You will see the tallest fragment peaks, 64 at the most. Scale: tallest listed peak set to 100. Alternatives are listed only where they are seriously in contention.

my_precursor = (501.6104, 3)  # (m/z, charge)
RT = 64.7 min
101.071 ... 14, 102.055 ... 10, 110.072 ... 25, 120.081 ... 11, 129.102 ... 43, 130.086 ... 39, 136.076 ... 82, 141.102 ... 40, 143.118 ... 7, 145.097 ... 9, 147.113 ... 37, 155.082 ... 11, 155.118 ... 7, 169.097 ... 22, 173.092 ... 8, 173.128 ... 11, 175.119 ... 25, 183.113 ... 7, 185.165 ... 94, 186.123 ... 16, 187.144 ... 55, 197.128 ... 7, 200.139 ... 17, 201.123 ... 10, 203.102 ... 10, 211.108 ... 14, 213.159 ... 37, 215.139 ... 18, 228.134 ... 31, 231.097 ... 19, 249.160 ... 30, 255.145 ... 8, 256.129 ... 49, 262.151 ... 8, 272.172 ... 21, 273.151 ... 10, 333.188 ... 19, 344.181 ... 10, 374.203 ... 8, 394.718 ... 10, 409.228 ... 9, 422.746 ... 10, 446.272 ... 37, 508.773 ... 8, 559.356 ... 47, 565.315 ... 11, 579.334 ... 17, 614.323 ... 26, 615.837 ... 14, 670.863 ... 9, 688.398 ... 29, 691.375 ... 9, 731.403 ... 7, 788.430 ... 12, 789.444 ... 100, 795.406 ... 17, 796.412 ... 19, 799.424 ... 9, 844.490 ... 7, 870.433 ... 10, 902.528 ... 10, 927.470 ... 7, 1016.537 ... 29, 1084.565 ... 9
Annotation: 102.055 (imm(E)), 129.102 (y1-H2O), 130.086 (y1-NH3), 147.113 (y1), 255.145 (b2-H2O), 256.129 (b2-NH3), 374.203 (b3), 422.746 (y7++), 508.773 (y9++), 565.315 (y10++), 614.323 (y5-H2O), 615.837 (y11++), 731.403 (y6), 844.490 (y7), 1016.537 (y9)
Peptide: [+57.0215]-SKTLGDLVREAEK, 40% or SK[+57.0215]TLGDLVREAEK, 35%
Measured neutral mass: 1501.809 Da

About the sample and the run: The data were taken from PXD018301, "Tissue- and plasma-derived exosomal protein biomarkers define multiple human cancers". The study's record names Homo sapiens and Mus musculus. Recorded for this sample: strain: Pan02 (pancreatic cancer cell line); material: exosomes from cell culture supernatant; extract: sequential ultracentrifugation, tryptic digest. Protein digestion was performed with trypsin. The method of fragmentation was HCD.